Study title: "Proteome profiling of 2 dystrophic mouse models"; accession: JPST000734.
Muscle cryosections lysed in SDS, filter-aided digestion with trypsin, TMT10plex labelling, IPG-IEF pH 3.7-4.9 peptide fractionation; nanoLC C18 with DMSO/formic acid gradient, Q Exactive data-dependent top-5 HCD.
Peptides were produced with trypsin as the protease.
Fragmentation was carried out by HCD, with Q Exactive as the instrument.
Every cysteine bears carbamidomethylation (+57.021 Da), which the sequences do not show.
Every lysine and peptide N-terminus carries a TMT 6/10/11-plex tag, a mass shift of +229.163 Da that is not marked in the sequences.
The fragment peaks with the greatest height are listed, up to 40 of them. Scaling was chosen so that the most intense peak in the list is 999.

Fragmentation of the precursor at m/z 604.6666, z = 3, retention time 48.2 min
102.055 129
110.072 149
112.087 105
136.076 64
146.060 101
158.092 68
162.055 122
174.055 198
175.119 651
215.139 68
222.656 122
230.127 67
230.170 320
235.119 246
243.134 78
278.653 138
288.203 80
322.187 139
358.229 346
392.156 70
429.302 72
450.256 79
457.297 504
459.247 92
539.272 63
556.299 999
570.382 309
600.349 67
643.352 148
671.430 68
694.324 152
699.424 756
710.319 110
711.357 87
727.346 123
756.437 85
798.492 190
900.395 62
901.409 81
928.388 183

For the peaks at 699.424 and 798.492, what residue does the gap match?
Difference 99.068, in line with valine (V) (residue mass 99.068).

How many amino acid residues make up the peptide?
13 amino acid residues.

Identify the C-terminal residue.
R = arginine.

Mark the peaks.
y1 at 175.119 | y2 at 322.187 | y3 at 459.247 | y3 2+ at 230.127 | y4 at 556.299 | y4 2+ at 278.653 | y7 at 901.409 | b1 at 358.229 | b2 at 457.297 | b3 at 570.382 | b4 at 699.424 | b5 at 798.492 | y1-NH3 at 158.092 | y4-NH3 at 539.272 | a2 at 429.302 | a4 at 671.430 | int IE-CO at 215.139 | int PH at 235.119 | int IE at 243.134 | immonium E at 102.055 | immonium H at 110.072 | immonium R-NH3 at 112.087 | tag ion at 230.170

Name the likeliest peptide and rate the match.
QVIEVLETDPHFR (99%)